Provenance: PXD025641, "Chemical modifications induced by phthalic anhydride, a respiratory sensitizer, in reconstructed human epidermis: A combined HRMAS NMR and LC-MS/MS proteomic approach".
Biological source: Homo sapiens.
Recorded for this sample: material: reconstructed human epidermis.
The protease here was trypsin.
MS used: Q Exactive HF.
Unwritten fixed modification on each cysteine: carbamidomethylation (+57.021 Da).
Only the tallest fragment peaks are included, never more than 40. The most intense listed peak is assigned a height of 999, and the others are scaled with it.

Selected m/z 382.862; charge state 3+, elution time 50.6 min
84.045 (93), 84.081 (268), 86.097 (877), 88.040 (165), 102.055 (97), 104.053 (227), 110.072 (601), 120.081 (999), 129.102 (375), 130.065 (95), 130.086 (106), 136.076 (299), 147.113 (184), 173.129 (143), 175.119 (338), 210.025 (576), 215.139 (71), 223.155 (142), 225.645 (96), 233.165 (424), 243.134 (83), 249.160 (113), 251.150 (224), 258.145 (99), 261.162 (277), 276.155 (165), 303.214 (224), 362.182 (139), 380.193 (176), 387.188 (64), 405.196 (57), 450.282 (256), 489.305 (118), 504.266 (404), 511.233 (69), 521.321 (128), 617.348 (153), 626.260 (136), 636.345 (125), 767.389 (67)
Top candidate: HLEMDAFKR, 0.99
Modified residues: none
Calculated monoisotopic mass: 1145.5652 Da
Share of listed intensity explained: 64%
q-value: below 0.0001
Protein: Protein FAM83H (FAM83H, Q6ZRV2)
Protein positions: 401-409
Protein's organism: Homo sapiens
Labelled peaks: y1 = 175.119, y2 = 303.214, y3 = 450.282, y3(2+) = 225.645, y4 = 521.321, y4(2+) = 261.162, y5 = 636.345, y6 = 767.389, b2 = 251.150, b3 = 380.193, b4 = 511.233, b5 = 626.260, b3-18 = 362.182, a2 = 223.155, internal LE-28 = 215.139, internal LE = 243.134, imm(E-18) = 84.045, imm(K-17) = 84.081, imm(L/I) = 86.097, imm(D) = 88.040, imm(E) = 102.055, imm(M) = 104.053, imm(H) = 110.072, imm(F) = 120.081